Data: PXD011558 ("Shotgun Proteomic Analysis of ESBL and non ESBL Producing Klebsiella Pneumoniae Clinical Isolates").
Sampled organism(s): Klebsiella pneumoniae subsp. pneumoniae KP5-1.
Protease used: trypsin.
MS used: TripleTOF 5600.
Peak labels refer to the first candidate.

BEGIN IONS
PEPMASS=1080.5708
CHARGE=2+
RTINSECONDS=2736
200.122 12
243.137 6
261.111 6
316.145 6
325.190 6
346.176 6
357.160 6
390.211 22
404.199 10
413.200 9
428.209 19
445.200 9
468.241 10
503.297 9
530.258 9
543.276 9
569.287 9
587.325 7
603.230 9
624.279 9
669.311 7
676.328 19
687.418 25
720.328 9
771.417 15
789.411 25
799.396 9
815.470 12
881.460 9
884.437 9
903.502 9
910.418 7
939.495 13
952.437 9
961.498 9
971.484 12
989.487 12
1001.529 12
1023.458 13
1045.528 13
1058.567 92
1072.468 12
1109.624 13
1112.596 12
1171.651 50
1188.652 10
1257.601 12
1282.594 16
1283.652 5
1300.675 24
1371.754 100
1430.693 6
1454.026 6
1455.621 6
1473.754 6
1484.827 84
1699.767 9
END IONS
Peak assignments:
243.14 → internal EL
390.21 → y3
428.21 → b4
503.30 → y4
676.33 → b6
687.42 → y6
771.42 → b7-H2O
789.41 → b7
815.47 → y7
961.50 → a9
971.48 → b9-H2O
989.49 → b9
1001.53 → y8
1058.57 → y9
1171.65 → y10
1283.65 → y11-NH3
1300.68 → y11
1371.75 → y12
1473.75 → b13
1484.83 → y13
First choice: AQLDTFIAELGWQALLNTR
Reliability: high, 99%
Could also be: none in contention
Modified residues: none
Elemental formula: C98H154N26O29
Calculated monoisotopic mass: 2159.1375 Da
Precursor error: -4.8 ppm
Matched intensity: 62%
Bond coverage: 11 of 18